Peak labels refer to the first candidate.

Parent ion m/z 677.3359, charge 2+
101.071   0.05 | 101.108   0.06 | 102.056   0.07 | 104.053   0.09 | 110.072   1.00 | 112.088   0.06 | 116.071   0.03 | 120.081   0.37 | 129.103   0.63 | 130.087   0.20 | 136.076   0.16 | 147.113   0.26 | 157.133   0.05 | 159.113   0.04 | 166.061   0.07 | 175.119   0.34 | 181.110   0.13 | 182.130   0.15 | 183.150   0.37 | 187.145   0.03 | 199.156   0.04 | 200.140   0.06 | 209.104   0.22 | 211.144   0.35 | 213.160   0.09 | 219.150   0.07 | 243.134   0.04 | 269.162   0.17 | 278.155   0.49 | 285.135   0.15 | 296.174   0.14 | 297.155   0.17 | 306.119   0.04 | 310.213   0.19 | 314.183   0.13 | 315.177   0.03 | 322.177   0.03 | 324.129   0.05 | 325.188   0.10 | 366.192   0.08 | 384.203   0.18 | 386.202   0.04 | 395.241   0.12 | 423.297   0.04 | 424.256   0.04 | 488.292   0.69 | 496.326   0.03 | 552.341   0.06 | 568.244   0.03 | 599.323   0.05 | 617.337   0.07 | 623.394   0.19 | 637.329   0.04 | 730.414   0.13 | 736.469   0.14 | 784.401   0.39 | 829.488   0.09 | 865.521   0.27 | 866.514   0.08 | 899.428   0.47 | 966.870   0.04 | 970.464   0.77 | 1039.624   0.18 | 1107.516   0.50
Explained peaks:
y(1) +R: 175.119
y(5): 637.329
y(6) +F: 784.401
y(7) +D: 899.428
y(8) +A: 970.464
y(9) +H: 1107.516
b(3) +VFH: 384.203
y(3)-NH3: 386.202
b(3)-H2O: 366.192
a(2): 219.150
HAD internal: 324.129
Imm-E: 102.056
Imm-H: 110.072
Imm-R-NH3: 112.088
Imm-F: 120.081
Imm-Y: 136.076
Rank 1: VFHADFYAVER, firm, 99%
Modified residues: none; Molecular formula: C64H88N16O17; Calculated monoisotopic mass: 1352.6513 Da; Precursor mass error: +4.4 ppm; Bond coverage: 6 of 10; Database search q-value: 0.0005; Protein: Large ribosomal subunit protein bL25 (rplY, A0AA87TEQ7); Precursor neutral mass: 1352.657 Da; Order not fixed by the main ion series: V1-F2, Y7-E10
Another precursor seems to contribute: KANPIVLEPIMK, 2+, precursor 676.91. Ions: y(1) 147.113, b(2) 200.140, y(2) 278.155, b(3) 314.183, y(4) 488.292, y(5) 617.337, y(6) 730.414, b(7) 736.469, y(7) 829.488, y(9) 1039.624

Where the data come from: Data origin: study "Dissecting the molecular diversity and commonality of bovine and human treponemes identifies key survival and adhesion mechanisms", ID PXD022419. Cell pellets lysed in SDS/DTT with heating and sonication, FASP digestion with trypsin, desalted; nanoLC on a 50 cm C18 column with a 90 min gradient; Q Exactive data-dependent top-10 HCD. Sample details: material: cell pellet. The digestion used trypsin. Recorded on Q Exactive.